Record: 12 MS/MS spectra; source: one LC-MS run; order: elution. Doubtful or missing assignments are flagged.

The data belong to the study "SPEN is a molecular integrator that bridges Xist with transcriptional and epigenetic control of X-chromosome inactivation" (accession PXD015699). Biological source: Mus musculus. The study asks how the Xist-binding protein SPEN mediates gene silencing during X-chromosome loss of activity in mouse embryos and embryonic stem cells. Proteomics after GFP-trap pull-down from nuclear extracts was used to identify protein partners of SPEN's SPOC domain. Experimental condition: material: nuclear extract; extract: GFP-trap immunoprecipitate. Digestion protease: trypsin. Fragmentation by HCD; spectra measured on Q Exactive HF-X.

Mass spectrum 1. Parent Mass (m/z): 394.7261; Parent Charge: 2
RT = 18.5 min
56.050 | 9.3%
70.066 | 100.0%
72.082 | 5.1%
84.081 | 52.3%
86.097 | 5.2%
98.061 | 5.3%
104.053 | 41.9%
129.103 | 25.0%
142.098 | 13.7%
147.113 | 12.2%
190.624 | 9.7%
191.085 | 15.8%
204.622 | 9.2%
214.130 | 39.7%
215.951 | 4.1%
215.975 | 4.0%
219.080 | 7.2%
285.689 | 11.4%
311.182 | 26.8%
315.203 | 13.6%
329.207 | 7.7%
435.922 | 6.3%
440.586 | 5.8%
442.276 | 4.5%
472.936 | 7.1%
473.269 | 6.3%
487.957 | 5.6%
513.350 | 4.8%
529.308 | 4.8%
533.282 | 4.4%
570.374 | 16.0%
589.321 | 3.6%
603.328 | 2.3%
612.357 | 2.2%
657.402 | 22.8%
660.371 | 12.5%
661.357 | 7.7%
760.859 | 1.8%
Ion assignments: y1 (147.11), y4 (513.35), y5 (570.37), y5^2 (285.69), y6 (657.40), y6^2 (329.21), b2 (219.08), y1-18 (129.10), a2 (191.09), immonium P (70.07), immonium K-17 (84.08), immonium L/I (86.10), immonium M (104.05)
Top candidate: MSGPIRK - 95%
Modifications: none | Chemical formula: C33H61N11O9S | From protein: Transcriptional regulator ATRX (Atrx, Q61687) | Organism: Mus musculus

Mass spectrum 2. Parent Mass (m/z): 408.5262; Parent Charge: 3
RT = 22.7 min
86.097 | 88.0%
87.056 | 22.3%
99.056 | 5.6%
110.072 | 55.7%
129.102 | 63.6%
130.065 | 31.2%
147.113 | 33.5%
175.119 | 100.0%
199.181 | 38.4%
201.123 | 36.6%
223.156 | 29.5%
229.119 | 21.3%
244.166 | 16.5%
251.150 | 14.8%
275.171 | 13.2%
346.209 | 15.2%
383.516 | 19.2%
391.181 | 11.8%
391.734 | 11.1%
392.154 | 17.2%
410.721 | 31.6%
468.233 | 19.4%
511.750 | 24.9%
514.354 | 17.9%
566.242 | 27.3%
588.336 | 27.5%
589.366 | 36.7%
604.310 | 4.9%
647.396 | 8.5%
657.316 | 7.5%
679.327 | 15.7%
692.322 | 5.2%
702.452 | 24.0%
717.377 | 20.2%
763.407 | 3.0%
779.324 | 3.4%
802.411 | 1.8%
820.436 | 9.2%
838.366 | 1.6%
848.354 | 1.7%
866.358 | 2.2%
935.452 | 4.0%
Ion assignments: y1 (147.11), y2 (244.17), y6 (763.41), y7 (820.44), y7^2 (410.72), y8 (935.45), y8^2 (468.23), y9^2 (511.75), y1-18 (129.10), a2 (87.06)
Top candidate: GGSSDGTDRFPK - 99%
Modifications: none | Chemical formula: C50H78N16O20 | From protein: Transcriptional regulator ATRX (Atrx, Q61687) | Organism: Mus musculus
Likely also present: VEEIAAGK (2+), giving b2 (229.12), y3 (275.17), y4 (346.21), y6 (588.34), y7 (717.38)

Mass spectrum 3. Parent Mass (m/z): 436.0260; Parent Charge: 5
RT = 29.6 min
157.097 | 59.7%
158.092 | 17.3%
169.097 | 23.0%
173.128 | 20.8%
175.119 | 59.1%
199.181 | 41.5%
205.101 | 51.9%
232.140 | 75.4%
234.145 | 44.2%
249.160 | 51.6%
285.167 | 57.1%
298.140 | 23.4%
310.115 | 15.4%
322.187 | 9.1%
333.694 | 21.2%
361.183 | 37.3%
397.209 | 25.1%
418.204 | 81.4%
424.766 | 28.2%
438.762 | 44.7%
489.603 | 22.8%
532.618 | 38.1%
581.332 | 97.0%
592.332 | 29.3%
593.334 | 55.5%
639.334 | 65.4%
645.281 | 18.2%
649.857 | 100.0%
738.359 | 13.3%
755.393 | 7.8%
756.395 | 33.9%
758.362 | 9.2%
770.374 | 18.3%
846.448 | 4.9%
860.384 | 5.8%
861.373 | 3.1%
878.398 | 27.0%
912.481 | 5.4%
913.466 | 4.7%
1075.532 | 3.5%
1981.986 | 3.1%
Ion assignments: y1 (175.12), y2 (232.14), y3 (361.18), y4 (418.20), y8 (878.40), b2 (285.17), b5^2 (333.69), b7^2 (438.76), b10^2 (581.33), b11^2 (649.86), b13^3 (489.60), b14^3 (532.62), y1-17 (158.09), y8-18 (860.38), y8-17 (861.37), internal PA (169.10), internal PAE (298.14), internal GDH (310.12), internal PPLLGD (593.33)
Top candidate: RQRQPPLLGDHPAEYGEGR - 99%
Modifications: none | Chemical formula: C93H146N32O29 | From protein: Heterogeneous nuclear ribonucleoprotein L (Hnrnpl, G5E924) | Organism: Mus musculus

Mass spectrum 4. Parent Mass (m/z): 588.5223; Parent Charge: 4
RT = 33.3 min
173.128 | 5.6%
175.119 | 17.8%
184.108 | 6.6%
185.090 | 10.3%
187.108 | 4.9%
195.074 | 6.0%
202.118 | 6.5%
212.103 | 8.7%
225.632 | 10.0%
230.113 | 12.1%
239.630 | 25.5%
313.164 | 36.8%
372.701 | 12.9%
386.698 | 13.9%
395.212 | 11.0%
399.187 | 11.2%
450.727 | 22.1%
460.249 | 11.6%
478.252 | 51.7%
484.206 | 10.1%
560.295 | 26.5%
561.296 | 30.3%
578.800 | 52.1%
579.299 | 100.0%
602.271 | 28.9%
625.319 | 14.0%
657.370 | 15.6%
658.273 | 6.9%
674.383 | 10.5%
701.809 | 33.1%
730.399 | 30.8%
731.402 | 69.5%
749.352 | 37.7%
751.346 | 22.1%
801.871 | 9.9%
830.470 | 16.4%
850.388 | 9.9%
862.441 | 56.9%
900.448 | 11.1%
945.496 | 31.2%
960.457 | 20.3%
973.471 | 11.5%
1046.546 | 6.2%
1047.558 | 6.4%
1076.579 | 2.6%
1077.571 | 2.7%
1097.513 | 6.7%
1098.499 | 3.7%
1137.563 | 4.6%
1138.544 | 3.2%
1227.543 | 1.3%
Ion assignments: y1 (175.12), y5 (657.37), y8 (960.46), y9 (1097.51), y12^2 (701.81), y13^2 (751.35), y14^2 (801.87), b5 (602.27), b7 (850.39)
Top candidate: MREANFTVSSMHGDMPQKER - 90%
Modifications: none | Chemical formula: C96H155N31O32S3
Likely also present: RSPHFFQPTNQQFK (3+), giving b4 (478.25), b5 (625.32), y7 (862.44), b7 (900.45), y9 (1137.56)

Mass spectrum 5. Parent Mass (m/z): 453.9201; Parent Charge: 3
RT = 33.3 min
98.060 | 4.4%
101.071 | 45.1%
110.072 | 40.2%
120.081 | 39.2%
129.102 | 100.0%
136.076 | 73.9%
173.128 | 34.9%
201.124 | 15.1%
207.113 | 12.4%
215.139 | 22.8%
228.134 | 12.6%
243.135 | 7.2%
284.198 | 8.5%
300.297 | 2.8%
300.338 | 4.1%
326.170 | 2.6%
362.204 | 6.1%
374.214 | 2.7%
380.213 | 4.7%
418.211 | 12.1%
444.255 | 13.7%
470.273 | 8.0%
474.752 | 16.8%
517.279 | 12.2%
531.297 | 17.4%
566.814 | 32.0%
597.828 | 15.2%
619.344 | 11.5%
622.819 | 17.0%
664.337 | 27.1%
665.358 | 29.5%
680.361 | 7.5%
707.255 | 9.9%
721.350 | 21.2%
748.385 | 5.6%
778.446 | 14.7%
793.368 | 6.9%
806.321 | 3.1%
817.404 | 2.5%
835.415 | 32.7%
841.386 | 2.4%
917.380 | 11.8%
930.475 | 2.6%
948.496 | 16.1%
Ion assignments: y4 (362.20), y6 (619.34), y7 (748.39), y8 (835.42), y8^2 (418.21), y9 (948.50), y9^2 (474.75), y10^2 (531.30), y11^2 (566.81), b3 (228.13), y1-18 (129.10), y8-18 (817.40), a2 (101.07), internal VAL (284.20)
Top candidate: GAVALLSEKEASGK - 99%
Modifications: none | Chemical formula: C58H102N16O21 | From protein: Round spermatid basic protein 1-like (Rsbn1l, D3Z0K6) | Organism: Mus musculus

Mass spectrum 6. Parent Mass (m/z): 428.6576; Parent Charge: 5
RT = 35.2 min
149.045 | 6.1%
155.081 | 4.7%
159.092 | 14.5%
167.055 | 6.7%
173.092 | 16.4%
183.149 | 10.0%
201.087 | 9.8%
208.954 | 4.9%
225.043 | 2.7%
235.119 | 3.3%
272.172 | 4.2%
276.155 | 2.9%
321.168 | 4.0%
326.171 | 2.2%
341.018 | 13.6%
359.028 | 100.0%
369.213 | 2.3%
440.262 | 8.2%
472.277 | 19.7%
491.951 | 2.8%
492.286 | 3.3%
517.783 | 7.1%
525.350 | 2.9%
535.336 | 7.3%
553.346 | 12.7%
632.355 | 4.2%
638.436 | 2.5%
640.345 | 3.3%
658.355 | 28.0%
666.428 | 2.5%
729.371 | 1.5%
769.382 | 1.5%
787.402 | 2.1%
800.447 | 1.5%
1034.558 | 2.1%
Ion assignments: y2 (272.17), y4 (440.26), y7 (800.45), y9 (1034.56), y9^2 (517.78), y11^2 (632.36), y13^3 (491.95), b5 (553.35), b6 (666.43), b5-18 (535.34), a5 (525.35), a6 (638.44), y13^3 M+1 (492.29)
Top candidate: VRVPTIPITKPHTMKPAPR - 90%
Modifications: none | Chemical formula: C97H167N29O23S | From protein: Lysine-specific demethylase 2A (Kdm2a, P59997) | Organism: Mus musculus

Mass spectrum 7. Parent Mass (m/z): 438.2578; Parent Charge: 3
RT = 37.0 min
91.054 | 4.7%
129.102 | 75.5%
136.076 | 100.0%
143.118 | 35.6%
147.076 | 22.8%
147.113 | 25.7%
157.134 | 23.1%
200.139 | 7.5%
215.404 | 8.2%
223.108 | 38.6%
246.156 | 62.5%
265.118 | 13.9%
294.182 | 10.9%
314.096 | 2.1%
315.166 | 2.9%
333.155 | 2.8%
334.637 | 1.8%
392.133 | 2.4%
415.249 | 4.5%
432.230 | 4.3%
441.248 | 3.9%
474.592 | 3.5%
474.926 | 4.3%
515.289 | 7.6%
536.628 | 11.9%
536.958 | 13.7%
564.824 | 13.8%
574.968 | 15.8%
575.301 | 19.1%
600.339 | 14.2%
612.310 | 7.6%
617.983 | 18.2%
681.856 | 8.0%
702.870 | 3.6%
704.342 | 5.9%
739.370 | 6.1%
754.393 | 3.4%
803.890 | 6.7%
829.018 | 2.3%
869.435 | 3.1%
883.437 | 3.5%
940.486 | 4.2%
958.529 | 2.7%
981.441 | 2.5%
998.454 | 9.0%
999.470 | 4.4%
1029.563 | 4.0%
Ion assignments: y1 (147.11), y7^2 (415.25), y8 (958.53), y9 (1029.56), y9^2 (515.29), y10^2 (564.82), y11^2 (600.34), y1-18 (129.10), a2 (157.13)
Top candidate: LAVAEVRAENLK - 90%
Modifications: none | Chemical formula: C57H101N17O18 | From protein: Nucleoprotein TPR (Tpr, F6ZDS4) | Organism: Mus musculus

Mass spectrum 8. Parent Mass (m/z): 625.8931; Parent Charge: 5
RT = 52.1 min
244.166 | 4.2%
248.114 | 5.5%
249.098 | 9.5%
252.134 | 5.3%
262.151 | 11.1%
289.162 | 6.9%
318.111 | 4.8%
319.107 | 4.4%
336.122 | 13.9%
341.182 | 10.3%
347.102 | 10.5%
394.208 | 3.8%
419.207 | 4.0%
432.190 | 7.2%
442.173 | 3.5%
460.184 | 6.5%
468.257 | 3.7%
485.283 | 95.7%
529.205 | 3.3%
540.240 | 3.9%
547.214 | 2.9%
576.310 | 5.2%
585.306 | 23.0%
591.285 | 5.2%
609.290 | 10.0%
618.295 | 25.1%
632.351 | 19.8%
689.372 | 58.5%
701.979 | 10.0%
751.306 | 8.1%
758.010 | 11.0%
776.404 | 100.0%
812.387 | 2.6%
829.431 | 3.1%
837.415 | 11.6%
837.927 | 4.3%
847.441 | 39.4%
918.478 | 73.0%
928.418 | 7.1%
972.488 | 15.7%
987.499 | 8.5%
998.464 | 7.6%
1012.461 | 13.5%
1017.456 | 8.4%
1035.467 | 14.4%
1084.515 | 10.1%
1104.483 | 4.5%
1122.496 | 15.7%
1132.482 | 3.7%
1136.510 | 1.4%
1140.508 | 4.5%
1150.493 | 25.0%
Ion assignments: y2 (262.15), y4 (540.24), y7 (837.42), y7^2 (419.21), y9-18 (987.50), b2-18 (248.11), b2-17 (249.10), b10-17 (1104.48), b19-17^2 (1136.51)
Top candidate: QHPEEASERGYFQRFEEPAPLSYDSR - 60%

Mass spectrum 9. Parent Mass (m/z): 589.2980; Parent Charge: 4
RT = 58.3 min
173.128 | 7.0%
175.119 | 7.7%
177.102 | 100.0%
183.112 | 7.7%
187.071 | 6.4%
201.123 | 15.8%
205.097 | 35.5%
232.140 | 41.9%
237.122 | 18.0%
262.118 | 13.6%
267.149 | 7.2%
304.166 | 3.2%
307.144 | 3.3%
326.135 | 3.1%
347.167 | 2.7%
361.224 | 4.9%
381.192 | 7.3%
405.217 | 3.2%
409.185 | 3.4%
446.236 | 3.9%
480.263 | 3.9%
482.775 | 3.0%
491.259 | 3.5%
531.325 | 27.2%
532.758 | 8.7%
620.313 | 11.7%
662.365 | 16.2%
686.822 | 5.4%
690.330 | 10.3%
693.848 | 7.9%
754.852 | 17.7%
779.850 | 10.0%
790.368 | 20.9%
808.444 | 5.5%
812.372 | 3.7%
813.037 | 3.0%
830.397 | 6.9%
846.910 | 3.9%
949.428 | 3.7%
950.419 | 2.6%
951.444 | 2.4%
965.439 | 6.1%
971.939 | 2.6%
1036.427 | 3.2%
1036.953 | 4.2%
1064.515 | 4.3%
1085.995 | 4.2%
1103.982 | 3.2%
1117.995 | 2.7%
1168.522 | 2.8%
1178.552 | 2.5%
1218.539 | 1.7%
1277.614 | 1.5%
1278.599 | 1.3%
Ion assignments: y1 (175.12), y3 (361.22), y5 (531.33), y6 (662.37), b7 (830.40), b9 (1064.52), b9^2 (532.76), b12^2 (690.33), b13^2 (754.85), b14^2 (790.37), b15^2 (846.91)
Top candidate: RELSENTPHLSDEALMGLSVR - 90%
Modifications: none | Chemical formula: C98H164N30O35S | From protein: Transcription factor MafF (Maff, O54791) | Organism: Mus musculus

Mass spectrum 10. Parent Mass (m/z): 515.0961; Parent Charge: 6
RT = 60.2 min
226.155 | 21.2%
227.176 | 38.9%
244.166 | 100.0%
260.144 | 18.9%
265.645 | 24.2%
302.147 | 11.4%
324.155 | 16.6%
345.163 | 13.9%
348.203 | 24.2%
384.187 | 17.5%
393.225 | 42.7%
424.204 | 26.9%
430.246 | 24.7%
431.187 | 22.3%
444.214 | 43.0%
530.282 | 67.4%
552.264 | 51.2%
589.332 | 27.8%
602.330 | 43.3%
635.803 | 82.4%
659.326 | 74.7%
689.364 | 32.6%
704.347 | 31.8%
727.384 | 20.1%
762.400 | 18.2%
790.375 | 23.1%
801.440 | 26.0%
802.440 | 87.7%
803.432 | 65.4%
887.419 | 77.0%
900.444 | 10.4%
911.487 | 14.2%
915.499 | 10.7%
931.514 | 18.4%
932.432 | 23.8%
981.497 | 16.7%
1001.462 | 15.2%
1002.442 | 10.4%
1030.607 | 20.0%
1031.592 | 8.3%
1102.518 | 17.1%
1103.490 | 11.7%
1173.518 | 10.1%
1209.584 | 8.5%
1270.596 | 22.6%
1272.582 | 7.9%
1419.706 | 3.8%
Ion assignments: y3 (393.23), y4 (530.28), y4^2 (265.65), y5 (659.33), y6 (790.38), y7 (887.42), y7^2 (444.21), y8 (1001.46), y9 (1102.52), y11 (1270.60), y11^2 (635.80), y11^3 (424.20), b2 (260.14), internal PGF (302.15), internal PPE (324.16), internal PLH (348.20), internal PATN (384.19), internal KPGF (430.25), internal PPELD (552.26)
Top candidate: MKPGFEVKPPELDPLHPATNPMEHFAR - 90%
Modifications: none | Chemical formula: C140H213N37O38S2 | From protein: Arginine-glutamic acid dipeptide repeats protein (Rere, Q80TZ9) | Organism: Mus musculus

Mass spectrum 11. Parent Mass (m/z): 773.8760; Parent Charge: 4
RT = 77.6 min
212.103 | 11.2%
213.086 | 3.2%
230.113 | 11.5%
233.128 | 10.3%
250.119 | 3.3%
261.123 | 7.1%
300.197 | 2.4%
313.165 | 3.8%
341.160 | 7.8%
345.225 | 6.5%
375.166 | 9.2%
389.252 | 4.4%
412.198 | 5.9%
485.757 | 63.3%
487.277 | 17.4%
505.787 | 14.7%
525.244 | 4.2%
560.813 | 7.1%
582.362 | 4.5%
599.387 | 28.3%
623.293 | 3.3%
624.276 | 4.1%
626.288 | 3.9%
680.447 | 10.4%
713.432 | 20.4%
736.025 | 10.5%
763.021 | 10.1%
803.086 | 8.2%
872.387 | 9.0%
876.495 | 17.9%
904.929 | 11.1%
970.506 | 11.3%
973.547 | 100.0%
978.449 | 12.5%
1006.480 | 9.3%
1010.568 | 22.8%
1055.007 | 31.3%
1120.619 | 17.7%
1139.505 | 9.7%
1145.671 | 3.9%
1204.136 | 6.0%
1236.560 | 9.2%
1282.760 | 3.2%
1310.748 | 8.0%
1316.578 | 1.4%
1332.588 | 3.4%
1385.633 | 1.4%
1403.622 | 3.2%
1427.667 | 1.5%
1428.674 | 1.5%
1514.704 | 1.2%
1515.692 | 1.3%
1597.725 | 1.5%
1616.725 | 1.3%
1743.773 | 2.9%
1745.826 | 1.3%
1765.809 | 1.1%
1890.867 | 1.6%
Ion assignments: y3 (389.25), y5 (599.39), y5^2 (300.20), y6 (713.43), y7 (876.50), y8 (973.55), y8^2 (487.28), y9 (1120.62), y9^2 (560.81), b2 (230.11), b16 (1743.77), b16^2 (872.39), y5-17 (582.36), b2-18 (212.10), b2-17 (213.09), b6-18 (623.29), b6-17 (624.28), internal PY-28 (233.13), internal PY (261.12), internal PGW (341.16), internal PYN (375.17), internal PGWA (412.20)
Top candidate: QTPGWAWEDRPSSTGSTQFPYNPLTIR - 90%
Modifications: none | Chemical formula: C139H202N38O43 | From protein: Nuclear receptor corepressor 1 (Ncor1, Q60974) | Organism: Mus musculus

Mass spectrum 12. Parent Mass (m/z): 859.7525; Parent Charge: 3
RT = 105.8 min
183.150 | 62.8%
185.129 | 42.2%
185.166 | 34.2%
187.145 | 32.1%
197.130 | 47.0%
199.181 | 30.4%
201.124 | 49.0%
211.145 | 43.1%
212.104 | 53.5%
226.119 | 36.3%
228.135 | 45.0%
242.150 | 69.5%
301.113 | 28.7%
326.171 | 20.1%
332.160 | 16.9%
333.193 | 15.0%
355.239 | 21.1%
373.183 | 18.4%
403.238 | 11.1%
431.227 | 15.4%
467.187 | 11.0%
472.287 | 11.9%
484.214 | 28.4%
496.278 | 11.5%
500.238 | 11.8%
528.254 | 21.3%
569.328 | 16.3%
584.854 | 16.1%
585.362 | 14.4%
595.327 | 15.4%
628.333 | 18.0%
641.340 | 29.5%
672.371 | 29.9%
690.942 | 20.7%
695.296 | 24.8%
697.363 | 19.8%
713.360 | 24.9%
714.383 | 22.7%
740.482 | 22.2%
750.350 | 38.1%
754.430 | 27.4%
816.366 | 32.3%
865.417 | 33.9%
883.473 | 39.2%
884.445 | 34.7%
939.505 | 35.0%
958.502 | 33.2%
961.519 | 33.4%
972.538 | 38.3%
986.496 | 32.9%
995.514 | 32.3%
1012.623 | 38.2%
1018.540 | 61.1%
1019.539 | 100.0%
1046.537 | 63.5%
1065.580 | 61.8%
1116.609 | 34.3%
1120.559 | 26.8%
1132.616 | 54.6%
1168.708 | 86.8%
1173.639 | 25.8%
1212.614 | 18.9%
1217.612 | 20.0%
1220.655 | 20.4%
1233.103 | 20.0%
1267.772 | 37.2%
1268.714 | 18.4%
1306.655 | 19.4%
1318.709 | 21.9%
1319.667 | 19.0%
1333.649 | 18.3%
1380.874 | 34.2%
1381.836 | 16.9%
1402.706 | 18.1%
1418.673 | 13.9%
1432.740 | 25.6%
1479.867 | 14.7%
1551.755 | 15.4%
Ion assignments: y4 (528.25), y5 (641.34), y6 (754.43), y7 (883.47), y8 (1046.54), y10 (1306.66), b3 (301.11), y3-18 (373.18), y11-17 (1418.67)
Top candidate: NGEFVLMHVDEFIYELLHSER - 90%
Modifications: none | Chemical formula: C117H173N29O35S | From protein: Pre-mRNA-splicing factor 38A (Prpf38a, Q4FK66) | Organism: Mus musculus